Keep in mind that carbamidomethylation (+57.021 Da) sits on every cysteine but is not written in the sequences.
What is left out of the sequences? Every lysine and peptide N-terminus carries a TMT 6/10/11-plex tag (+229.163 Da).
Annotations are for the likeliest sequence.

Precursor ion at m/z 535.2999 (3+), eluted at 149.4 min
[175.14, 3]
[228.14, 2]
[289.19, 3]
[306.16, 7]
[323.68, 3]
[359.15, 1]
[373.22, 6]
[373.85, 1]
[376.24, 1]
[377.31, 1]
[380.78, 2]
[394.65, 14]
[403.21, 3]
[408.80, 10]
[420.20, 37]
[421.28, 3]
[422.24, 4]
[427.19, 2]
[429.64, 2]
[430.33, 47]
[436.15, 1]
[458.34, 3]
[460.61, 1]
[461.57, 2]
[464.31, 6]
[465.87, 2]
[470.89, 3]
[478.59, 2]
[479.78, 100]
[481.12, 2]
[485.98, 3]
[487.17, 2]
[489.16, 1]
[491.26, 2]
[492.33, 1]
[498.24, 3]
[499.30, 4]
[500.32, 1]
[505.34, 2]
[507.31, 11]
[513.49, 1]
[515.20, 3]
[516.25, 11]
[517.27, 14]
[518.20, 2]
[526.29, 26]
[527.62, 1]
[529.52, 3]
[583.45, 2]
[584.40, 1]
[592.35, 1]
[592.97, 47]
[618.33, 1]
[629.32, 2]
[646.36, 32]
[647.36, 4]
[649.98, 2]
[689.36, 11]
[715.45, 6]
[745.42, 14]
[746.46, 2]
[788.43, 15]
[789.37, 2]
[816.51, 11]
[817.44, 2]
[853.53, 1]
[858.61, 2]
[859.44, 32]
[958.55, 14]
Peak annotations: [(306.16, "y2 +MR"), (420.20, "y3 +N"), (646.36, "y5 +LL"), (323.68, "y5++"), (745.42, "y6 +V"), (373.22, "y6++"), (618.33, "b3 +LCD"), (689.36, "b4 +A"), (788.43, "b5 +V"), (859.44, "b6 +A"), (958.55, "b7 +V"), (516.25, "y4-NH3"), (647.36, "y5 isotope")]
Candidates:
1. LCDAVAVLLNMR (99%)
Formula: C66[13C]4H123N18[15N]O19S2 | Precursor error: -0.6 ppm | Intensity explained: 33% | Bond coverage: 7 of 11 | From protein: Lanosterol synthase (LSS, P48449) | Protein positions: 483-494 | Protein's organism: Homo sapiens | Precursor neutral mass: 1602.878 Da

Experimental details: The sample was obtained from Homo sapiens. Experimental condition: fraction: 17. Digestion protease: trypsin. Precursors were fragmented using CID; instrument: Orbitrap Fusion Lumos.